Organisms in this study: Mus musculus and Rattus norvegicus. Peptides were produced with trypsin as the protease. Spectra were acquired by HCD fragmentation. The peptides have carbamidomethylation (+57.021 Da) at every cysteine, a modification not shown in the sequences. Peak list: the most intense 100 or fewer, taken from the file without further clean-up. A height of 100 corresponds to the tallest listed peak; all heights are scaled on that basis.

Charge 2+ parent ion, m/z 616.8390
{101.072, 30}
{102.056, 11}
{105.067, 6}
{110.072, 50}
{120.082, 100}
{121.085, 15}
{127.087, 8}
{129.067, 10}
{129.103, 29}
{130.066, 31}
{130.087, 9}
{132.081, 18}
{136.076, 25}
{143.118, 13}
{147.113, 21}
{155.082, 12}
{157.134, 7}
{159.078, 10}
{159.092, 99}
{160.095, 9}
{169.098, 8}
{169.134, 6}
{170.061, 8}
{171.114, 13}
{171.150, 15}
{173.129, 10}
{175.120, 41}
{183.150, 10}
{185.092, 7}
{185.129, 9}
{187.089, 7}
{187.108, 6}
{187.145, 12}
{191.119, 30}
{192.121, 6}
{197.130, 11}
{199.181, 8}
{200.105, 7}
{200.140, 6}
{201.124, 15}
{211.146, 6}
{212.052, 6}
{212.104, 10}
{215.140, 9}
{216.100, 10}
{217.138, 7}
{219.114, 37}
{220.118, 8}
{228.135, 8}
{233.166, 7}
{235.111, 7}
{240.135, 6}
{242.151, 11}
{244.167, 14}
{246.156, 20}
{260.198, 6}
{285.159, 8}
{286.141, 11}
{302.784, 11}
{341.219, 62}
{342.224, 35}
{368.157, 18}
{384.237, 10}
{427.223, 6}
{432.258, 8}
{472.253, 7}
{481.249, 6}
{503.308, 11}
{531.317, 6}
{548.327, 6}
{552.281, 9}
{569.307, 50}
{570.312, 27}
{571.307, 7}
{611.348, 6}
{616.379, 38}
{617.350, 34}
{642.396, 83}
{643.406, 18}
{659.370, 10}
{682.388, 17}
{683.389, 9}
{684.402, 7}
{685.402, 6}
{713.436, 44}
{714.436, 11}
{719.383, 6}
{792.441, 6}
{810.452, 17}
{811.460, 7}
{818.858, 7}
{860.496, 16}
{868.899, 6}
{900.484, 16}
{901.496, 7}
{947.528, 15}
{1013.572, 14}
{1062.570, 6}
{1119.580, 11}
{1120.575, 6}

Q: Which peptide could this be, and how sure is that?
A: LGDSFAPGSLIR (almost certain)

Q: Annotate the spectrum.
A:
175.12 → y1
642.40 → y6
713.44 → y7
860.50 → y8
947.53 → y9
1062.57 → y10
1119.58 → y11
171.11 → b2
286.14 → b3
143.12 → a2
120.08 → immonium F
121.09 → immonium F 13C
714.44 → y7 13C
1120.58 → y11 13C